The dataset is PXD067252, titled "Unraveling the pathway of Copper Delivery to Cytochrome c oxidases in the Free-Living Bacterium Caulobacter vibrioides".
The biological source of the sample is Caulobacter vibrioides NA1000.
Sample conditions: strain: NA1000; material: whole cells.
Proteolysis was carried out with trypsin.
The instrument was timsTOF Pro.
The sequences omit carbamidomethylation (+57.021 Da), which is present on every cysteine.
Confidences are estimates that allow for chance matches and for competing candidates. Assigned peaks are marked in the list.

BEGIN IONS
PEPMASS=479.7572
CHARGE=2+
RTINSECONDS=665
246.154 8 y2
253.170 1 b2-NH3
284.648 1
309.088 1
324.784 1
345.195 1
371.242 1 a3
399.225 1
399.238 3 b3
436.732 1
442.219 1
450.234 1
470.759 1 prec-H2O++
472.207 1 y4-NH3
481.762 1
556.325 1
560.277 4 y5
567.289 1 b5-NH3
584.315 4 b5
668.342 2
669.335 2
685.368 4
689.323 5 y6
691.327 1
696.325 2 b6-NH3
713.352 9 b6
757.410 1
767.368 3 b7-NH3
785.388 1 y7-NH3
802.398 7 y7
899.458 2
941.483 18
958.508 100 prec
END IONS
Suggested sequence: RIEANEAR
Match probability: 0.99
Elemental formula: C38H67N15O14
Theoretical neutral mass: 957.4992 Da
Mass error: +0.7 ppm
Matched intensity: 78%
Neutral mass: 957.500 Da